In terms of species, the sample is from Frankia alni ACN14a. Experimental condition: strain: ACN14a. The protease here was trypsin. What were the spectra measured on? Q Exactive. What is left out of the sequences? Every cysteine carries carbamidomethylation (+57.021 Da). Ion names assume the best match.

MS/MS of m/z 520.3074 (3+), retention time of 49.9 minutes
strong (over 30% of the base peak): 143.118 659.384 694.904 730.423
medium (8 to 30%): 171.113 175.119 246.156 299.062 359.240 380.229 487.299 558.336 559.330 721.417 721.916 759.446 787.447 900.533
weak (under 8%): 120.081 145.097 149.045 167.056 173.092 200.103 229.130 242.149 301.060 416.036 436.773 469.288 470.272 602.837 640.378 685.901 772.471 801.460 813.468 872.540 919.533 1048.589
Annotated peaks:
175.119,y1
246.156,y2
359.240,y3
487.299,y4
558.336,y5
659.384,y6
772.471,y7
919.533,y8
694.904,y12++
730.423,y13++
171.113,b2
242.149,b3
640.378,b6
787.447,b7
900.533,b8
229.130,y2-NH3
469.288,y4-H2O
470.272,y4-NH3
685.901,y12-H2O++
721.417,y13-H2O++
721.916,y13-NH3++
143.118,a2
872.540,a8
145.097,TA-CO internal
173.092,TA internal
200.103,AQ internal
120.081,immonium F
Possible identities: {"VAALREFLTAQIAR": "near certain"}
Modifications: none
Formula: C70H119N21O19
Monoisotopic mass: 1557.8991 Da
Bonds covered: 11 of 13
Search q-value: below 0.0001
From protein: Isocitrate dehydrogenase [NADP] (icd, Q0RKL6)
Position in protein: 229-242
Observed mass: 1557.900 Da